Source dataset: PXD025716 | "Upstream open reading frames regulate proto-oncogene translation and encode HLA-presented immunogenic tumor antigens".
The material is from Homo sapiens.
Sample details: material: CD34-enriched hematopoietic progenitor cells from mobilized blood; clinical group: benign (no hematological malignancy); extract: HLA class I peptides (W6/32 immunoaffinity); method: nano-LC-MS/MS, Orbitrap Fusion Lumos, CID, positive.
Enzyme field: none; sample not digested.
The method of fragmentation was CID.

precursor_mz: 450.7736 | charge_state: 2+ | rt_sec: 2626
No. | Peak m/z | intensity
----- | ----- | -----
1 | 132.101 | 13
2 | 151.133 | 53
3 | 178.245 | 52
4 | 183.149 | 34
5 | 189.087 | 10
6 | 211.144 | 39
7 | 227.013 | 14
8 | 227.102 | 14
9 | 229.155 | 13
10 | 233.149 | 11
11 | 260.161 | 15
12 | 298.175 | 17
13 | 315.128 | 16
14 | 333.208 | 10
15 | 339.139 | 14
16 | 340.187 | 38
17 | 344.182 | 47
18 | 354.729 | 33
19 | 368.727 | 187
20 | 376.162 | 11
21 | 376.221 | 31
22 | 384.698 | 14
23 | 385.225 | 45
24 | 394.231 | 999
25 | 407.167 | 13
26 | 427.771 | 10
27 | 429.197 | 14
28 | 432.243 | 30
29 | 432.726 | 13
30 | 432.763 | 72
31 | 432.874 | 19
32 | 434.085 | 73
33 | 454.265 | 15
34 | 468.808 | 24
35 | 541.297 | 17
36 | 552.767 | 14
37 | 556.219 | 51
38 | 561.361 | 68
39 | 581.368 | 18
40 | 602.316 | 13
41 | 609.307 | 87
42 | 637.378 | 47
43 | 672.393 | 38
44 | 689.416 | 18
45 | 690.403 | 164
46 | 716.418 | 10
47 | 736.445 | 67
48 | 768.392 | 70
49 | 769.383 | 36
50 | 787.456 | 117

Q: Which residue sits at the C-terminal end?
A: L/I (leucine or isoleucine).

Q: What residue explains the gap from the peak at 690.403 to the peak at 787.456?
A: Gap: 97.053 | Match: proline (P) | Residue mass: 97.053

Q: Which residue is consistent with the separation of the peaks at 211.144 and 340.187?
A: Taking the difference yields 129.043, in agreement with glutamate (E), residue mass 129.043.

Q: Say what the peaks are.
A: y1 (132.101), y2 (233.149), y5 (561.361), y6 (690.403), y7 (787.456), y7²⁺ (394.231), b2 (211.144), b3 (340.187), b5 (581.368), b7²⁺ (385.225), y6-H2O (672.393), b7-H2O²⁺ (376.221), a2 (183.149), internal ST (189.087), internal PE (227.102)

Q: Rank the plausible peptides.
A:
1. LPELKSTL | 0.99

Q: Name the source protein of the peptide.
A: Condensin complex subunit 1 (NCAPD2, Q15021), residues 483 to 490.

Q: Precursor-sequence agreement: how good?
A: The deviation from the calculated m/z of 450.7737 is -0.2 ppm.

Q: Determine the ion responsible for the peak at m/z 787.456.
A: mz=787.456; ion=y7; description=the last 7 residues (PELKSTL), charge 1+

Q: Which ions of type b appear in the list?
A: b2, b3, b5 and b7.